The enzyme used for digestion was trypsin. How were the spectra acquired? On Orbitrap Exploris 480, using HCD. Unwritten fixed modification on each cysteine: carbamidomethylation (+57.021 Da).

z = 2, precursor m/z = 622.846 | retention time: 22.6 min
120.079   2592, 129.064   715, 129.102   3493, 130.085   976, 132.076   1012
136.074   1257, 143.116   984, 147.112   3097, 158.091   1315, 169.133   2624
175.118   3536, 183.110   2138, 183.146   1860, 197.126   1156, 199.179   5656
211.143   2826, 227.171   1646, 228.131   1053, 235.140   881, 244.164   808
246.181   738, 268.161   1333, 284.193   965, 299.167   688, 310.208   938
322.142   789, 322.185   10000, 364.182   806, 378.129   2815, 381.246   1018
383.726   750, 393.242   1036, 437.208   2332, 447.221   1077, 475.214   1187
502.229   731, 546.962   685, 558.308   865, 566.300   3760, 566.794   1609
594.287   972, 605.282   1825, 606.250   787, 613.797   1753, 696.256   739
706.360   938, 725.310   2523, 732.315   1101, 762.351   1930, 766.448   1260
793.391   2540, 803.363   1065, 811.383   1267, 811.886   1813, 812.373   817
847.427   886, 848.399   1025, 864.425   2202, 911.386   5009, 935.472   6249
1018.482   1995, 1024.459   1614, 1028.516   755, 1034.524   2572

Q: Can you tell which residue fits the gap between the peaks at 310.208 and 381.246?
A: Spacing 71.038 -> alanine (A), residue mass 71.037.

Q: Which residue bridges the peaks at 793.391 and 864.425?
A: The step is 71.034; alanine (A) has residue mass 71.037 and matches it.

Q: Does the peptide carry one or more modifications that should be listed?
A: No reportable modification.

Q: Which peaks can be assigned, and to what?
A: {"147.11": "y1", "706.36": "y7", "793.39": "y8", "864.43": "y9", "935.47": "y10", "1034.52": "y11", "566.30": "y12²⁺", "211.14": "b2", "310.21": "b3", "381.25": "b4", "129.10": "y1-H2O", "130.09": "y1-NH3", "847.43": "y9-NH3", "183.15": "a2", "268.16": "internal-PVA"}

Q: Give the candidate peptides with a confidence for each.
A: LPVAASGSNSTLK
Conf.: high, 99%

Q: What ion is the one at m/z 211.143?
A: Assignment for m/z 211.143: b2, i.e. the first 2 residues (LP), charge 1+.

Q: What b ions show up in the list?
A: b2, b3 and b4.

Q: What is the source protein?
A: Vacuolar fusion protein CCZ1 homolog (ccz-1, Q9XVL8), residues 433 to 445.

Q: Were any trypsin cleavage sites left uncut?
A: No.